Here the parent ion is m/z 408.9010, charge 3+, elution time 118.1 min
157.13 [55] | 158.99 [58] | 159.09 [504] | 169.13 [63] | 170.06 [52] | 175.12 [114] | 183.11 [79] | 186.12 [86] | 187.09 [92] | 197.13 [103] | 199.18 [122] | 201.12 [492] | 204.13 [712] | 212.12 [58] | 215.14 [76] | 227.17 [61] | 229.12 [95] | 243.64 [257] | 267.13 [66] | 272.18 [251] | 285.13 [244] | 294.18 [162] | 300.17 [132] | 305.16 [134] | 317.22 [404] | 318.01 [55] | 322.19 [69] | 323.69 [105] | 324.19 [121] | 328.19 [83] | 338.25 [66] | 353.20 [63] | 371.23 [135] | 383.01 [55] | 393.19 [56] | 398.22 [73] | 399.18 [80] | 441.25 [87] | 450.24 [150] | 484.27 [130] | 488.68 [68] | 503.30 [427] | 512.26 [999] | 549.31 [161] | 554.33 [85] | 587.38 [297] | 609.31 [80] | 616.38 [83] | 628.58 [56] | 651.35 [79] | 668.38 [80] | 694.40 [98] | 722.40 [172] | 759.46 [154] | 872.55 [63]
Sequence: FHIGGPLWIGK (99%)
Mods: none; Theoretical neutral mass: 1223.6815 Da; Precursor mass error: -0.3 ppm; From protein: tRNA (guanine(26)-N(2)/guanine(27)-N(2))-dimethyltransferase (trm1, O67010); Location: 273-283; Protein's organism: Aquifex aeolicus; Precursor neutral mass: 1223.681 Da; Residues the ladder does not order: F1-H2, G10-K11
Ion assignments:
| m/z | ion |
|---|---|
| 159.09 | immonium W |
| 186.12 | y2-H2O |
| 204.13 | y2 |
| 243.64 | y4-NH3++ |
| 272.18 | int(LW-CO) |
| 285.13 | b2 |
| 300.17 | int(LW) |
| 305.16 | b6++ |
| 317.22 | y3 |
| 398.22 | b3 |
| 484.27 | a5 |
| 503.30 | y4 |
| 512.26 | b5 |
| 609.31 | b6 |
| 616.38 | y5 |
| 694.40 | a7 |
| 722.40 | b7 |

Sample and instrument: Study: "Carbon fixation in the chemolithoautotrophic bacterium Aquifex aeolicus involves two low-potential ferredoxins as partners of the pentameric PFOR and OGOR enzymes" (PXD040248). The analysed material came from Aquifex aeolicus. Recorded for this sample: strain: VF5; material: cells; medium: SME mineral medium with thiosulfate under H2/CO2; time: late exponential phase; extract: total protein extract (5% SDS), S-Trap digestion. Proteolysis was carried out with trypsin. The mass spectrometer used was Q Exactive, with HCD as the fragmentation method.